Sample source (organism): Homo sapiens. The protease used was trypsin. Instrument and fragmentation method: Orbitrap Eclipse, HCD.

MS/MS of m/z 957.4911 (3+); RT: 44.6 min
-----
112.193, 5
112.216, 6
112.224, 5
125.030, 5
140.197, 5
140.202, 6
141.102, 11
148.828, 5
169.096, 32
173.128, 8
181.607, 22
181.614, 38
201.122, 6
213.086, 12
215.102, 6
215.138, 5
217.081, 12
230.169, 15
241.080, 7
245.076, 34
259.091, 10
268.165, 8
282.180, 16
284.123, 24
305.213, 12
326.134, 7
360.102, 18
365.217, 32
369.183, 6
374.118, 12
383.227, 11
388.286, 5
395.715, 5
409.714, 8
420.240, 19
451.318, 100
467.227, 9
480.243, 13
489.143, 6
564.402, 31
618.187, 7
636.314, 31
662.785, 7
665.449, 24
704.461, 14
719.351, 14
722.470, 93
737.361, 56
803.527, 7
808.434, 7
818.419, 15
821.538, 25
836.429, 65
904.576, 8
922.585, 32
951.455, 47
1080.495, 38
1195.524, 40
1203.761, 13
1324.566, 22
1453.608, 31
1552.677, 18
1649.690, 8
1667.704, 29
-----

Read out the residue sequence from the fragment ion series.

Neutral mass 2869.451 Da (precursor m/z 957.4911, 3+).

y series from the C-terminal end, starting value H2O + H+ (19.018):
y1 451.318: +432.300 = K(+304.21)
y2 564.402: +113.084 = L/I
y3 665.449: +101.047 = T
y4 722.470: +57.021 = G
y5 821.538: +99.068 = V
y6 922.585: +101.047 = T
y? 1203.761: +281.176 = a stretch of undetermined residues
From the final y ion to the whole peptide (MH+): 1666.70 = a stretch of undetermined residues

Series: b; read from: N-terminus; start: a proton (1.007):
b1 420.240: +419.233 = D with the terminal +304.21
b3 636.314: +216.074 = a gap consistent with D + T, or E + S
b4 737.361: +101.047 = T
b5 836.429: +99.068 = V
b6 951.455: +115.026 = D
b7 1080.495: +129.040 = E
b8 1195.524: +115.029 = D
b9 1324.566: +129.042 = E
b10 1453.608: +129.042 = E
b11 1552.677: +99.069 = V
b12 1667.704: +115.027 = D

These steps get as far as [TMTpro]-D<gap 216.074>TVDEDEEVD<gap 281.176>TVGTLK[TMTpro], leaving the gaps open. Any L could be I.

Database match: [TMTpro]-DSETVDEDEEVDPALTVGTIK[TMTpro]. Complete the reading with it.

Gap 216.074 -> SE (216.075)
Gap 281.176 -> PAL (281.174)
Whole peptide: calculated 2869.458 Da, measured 2869.451.

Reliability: near certain
Fragment assignments:
451.318  y1
564.402  y2
665.449  y3
722.470  y4
821.538  y5
922.585  y6
1203.761  y9
420.240  b1
636.314  b3
737.361  b4
836.429  b5
951.455  b6
1080.495  b7
1195.524  b8
1324.566  b9
1453.608  b10
1552.677  b11
1667.704  b12
704.461  y4-H2O
803.527  y5-H2O
904.576  y6-H2O
719.351  b4-H2O
818.419  b5-H2O
1649.690  b12-H2O
808.434  a5
141.102  internal PA-CO
169.096  internal PA
173.128  internal TV-CO
201.122  internal TV
213.086  internal DP
215.102  internal VD
215.138  internal LT
217.081  internal SE
241.080  internal EE-H2O
245.076  internal DE
259.091  internal EE
282.180  internal PAL
284.123  internal DPA
360.102  internal DED
374.118  internal EDE
383.227  internal PALT
489.143  internal DEDE
305.213  intact tag